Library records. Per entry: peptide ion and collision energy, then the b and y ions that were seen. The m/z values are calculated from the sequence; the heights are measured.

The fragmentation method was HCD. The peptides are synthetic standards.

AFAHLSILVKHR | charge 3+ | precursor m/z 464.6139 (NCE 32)
156.593 -> 7 "y2(2+)"
175.119 -> 72 "y1"
219.113 -> 46 "b2"
220.640 -> 9 "y3(2+)"
270.174 -> 13 "y4(2+)"
290.150 -> 5 "b3"
312.178 -> 57 "y2"
314.166 -> 2 "b6(2+)"
326.716 -> 12 "y5(2+)"
383.258 -> 6 "y6(2+)"
426.774 -> 16 "y7(2+)"
427.209 -> 15 "b4"
440.273 -> 100 "y3"
483.316 -> 36 "y8(2+)"
539.341 -> 89 "y4"
540.293 -> 7 "b5"
551.846 -> 53 "y9(2+)"
587.364 -> 48 "y10(2+)"
627.325 -> 27 "b6"
652.425 -> 45 "y5"
660.899 -> 9 "y11(2+)"
740.409 -> 20 "b7"
765.509 -> 15 "y6"
852.541 -> 59 "y7"
952.561 -> 2 "b9"
965.625 -> 38 "y8"
1102.684 -> 2 "y9"

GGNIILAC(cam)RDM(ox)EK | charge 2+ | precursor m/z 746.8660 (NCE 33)
115.050 -> 7 "b2"
147.113 -> 11 "y1"
229.093 -> 100 "b3"
276.155 -> 5 "y2"
342.177 -> 90 "b4"
423.191 -> 10 "y3"
455.261 -> 31 "b5"
519.739 -> 11 "y8(2+)"
538.218 -> 2 "y4"
568.345 -> 8 "b6"
576.281 -> 25 "y9(2+)"
632.823 -> 9 "y10(2+)"
639.382 -> 2 "b7"
689.844 -> 4 "y11(2+)"
694.319 -> 7 "y5"
718.355 -> 2 "y12(2+)"
854.349 -> 22 "y6"
925.387 -> 62 "y7"
955.514 -> 2 "b9"
1038.471 -> 91 "y8"
1070.541 -> 19 "b10"
1151.555 -> 54 "y9"
1217.577 -> 3 "b11"
1264.639 -> 2 "y10"
1346.619 -> 5 "b12"

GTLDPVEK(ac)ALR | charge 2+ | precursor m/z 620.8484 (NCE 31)
159.076 -> 11 "b2"
175.119 -> 4 "y1"
272.160 -> 2 "b3"
288.203 -> 2 "y2"
359.240 -> 4 "y3"
379.232 -> 1 "y6(2+)"
387.187 -> 9 "b4"
427.758 -> 46 "y7(2+)"
485.272 -> 5 "y8(2+)"
529.346 -> 7 "y4"
658.388 -> 16 "y5"
757.457 -> 9 "y6"
854.509 -> 100 "y7"
969.536 -> 30 "y8"
1082.620 -> 5 "y9"

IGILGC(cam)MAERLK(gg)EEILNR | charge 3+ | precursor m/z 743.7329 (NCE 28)
171.113 -> 4 "b2"
175.119 -> 2 "y1"
284.197 -> 21 "b3"
397.281 -> 4 "b4"
402.246 -> 1 "y3"
551.281 -> 1 "b10(2+)"
642.873 -> 3 "y9(2+)"
644.373 -> 3 "y5"
707.394 -> 5 "y10(2+)"
728.892 -> 3 "b12(2+)"
742.913 -> 9 "y11(2+)"
773.415 -> 5 "y6"
793.413 -> 1 "b13(2+)"
808.433 -> 13 "y12(2+)"
888.448 -> 18 "y13(2+)"
914.476 -> 1 "b15(2+)"
916.959 -> 100 "y14(2+)"
973.501 -> 58 "y15(2+)"
1015.553 -> 1 "y7"
1030.043 -> 6 "y16(2+)"
1058.554 -> 18 "y17(2+)"

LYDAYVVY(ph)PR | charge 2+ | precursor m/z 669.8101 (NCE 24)
175.119 -> 2 "y1"
272.172 -> 18 "y2"
277.155 -> 31 "b2"
392.182 -> 47 "b3"
438.704 -> 3 "y6(2+)"
463.219 -> 38 "b4"
515.201 -> 39 "y3"
613.268 -> 6 "y9(2+)"
614.270 -> 82 "y4"
626.282 -> 21 "b5"
713.338 -> 100 "y5"
725.350 -> 19 "b6"
824.419 -> 5 "b7"
876.402 -> 77 "y6"
947.439 -> 34 "y7"
1062.466 -> 90 "y8"
1067.448 -> 3 "b8"
1225.529 -> 7 "y9"

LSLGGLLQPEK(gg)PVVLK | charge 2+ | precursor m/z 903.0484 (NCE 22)
147.113 -> 2 "y1"
201.123 -> 2 "b2"
260.197 -> 8 "y2"
359.265 -> 4 "y3"
428.250 -> 5 "b5"
541.334 -> 11 "b6"
555.386 -> 14 "y5"
654.419 -> 13 "b7"
689.427 -> 2 "y11(2+)"
717.938 -> 4 "y12(2+)"
746.448 -> 7 "y13(2+)"
782.477 -> 40 "b8"
802.990 -> 13 "y14(2+)"
846.506 -> 4 "y15(2+)"
926.567 -> 2 "y7"
1023.620 -> 100 "y8"
1151.678 -> 33 "y9"
1250.710 -> 10 "b11"
1264.762 -> 19 "y10"
1491.889 -> 2 "y13"

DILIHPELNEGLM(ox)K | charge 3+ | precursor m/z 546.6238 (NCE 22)
229.118 -> 22 "b2"
342.202 -> 3 "b3"
464.254 -> 2 "y4"
523.763 -> 2 "y9(2+)"
592.292 -> 9 "y10(2+)"
593.296 -> 2 "y5"
648.834 -> 17 "y11(2+)"
705.376 -> 100 "y12(2+)"
1046.519 -> 5 "y9"

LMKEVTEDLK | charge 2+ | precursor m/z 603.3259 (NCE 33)
147.113 -> 62 "y1"
245.132 -> 15 "b2"
260.197 -> 85 "y2"
375.224 -> 15 "y3"
481.264 -> 73 "y8(2+)"
502.269 -> 25 "b4"
504.266 -> 11 "y4"
530.273 -> 5 "b9(2+)"
546.784 -> 27 "y9(2+)"
601.338 -> 27 "b5"
605.314 -> 42 "y5"
704.383 -> 53 "y6"
831.428 -> 6 "b7"
833.425 -> 100 "y7"
946.455 -> 23 "b8"
961.520 -> 85 "y8"
1059.539 -> 7 "b9"
1092.561 -> 17 "y9"

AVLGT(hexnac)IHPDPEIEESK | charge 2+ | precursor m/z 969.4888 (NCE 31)
147.113 -> 8 "y1"
171.113 -> 11 "b2"
234.145 -> 29 "y2"
284.197 -> 4 "b3"
341.218 -> 4 "b4"
363.187 -> 10 "y3"
492.230 -> 15 "y4"
590.778 -> 14 "y10(2+)"
605.314 -> 9 "y5"
831.409 -> 71 "y7"
946.436 -> 6 "y8"
1043.489 -> 100 "y9"
1180.548 -> 49 "y10"
1293.632 -> 9 "y11"

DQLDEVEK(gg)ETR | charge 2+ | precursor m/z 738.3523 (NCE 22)
175.119 -> 13 "y1"
244.093 -> 89 "b2"
276.167 -> 17 "y2"
357.177 -> 30 "b3"
405.209 -> 21 "y3"
472.204 -> 17 "b4"
502.754 -> 3 "y7(2+)"
560.267 -> 5 "y8(2+)"
601.246 -> 22 "b5"
616.810 -> 55 "y9(2+)"
647.347 -> 31 "y4"
680.839 -> 19 "y10(2+)"
700.315 -> 22 "b6"
776.390 -> 68 "y5"
829.357 -> 9 "b7"
875.458 -> 46 "y6"
1004.501 -> 42 "y7"
1071.495 -> 14 "b8"
1119.528 -> 100 "y8"
1200.538 -> 11 "b9"
1232.612 -> 56 "y9"
1301.586 -> 6 "b10"

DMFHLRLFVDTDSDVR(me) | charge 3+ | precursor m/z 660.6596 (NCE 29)
189.135 -> 6 "y1"
247.075 -> 12 "b2"
288.203 -> 100 "y2"
400.697 -> 7 "b6(2+)"
457.239 -> 11 "b7(2+)"
490.262 -> 7 "y4"
530.773 -> 30 "b8(2+)"
531.202 -> 9 "b4"
580.308 -> 32 "b9(2+)"
605.289 -> 20 "y5"
637.821 -> 29 "b10(2+)"
668.846 -> 12 "y11(2+)"
688.345 -> 12 "b11(2+)"
706.337 -> 22 "y6"
725.388 -> 47 "y12(2+)"
745.858 -> 21 "b12(2+)"
793.918 -> 81 "y13(2+)"
821.364 -> 44 "y7"
846.888 -> 63 "b14(2+)"
867.452 -> 70 "y14(2+)"
913.471 -> 8 "b7"
920.432 -> 21 "y8"
1060.540 -> 12 "b8"
1159.608 -> 9 "b9"

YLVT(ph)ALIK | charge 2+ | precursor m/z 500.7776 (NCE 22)
147.113 -> 14 "y1"
260.197 -> 9 "y2"
277.155 -> 66 "b2"
362.704 -> 3 "y6(2+)"
373.281 -> 3 "y3"
376.223 -> 6 "b3"
419.246 -> 5 "y7(2+)"
444.318 -> 5 "y4"
625.332 -> 17 "y5"
628.274 -> 2 "b5"
724.400 -> 100 "y6"
741.358 -> 4 "b6"
837.485 -> 23 "y7"
854.442 -> 3 "b7"

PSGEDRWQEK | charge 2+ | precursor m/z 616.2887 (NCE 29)
147.113 -> 29 "y1"
185.092 -> 29 "b2"
276.155 -> 29 "y2"
371.156 -> 14 "b4"
478.715 -> 14 "b8(2+)"
486.183 -> 14 "b5"
524.246 -> 43 "y8(2+)"
543.236 -> 43 "b9(2+)"
567.762 -> 71 "y9(2+)"
746.394 -> 29 "y5"
861.421 -> 29 "y6"
956.422 -> 43 "b8"
1047.485 -> 57 "y8"
1085.465 -> 43 "b9"
1134.517 -> 100 "y9"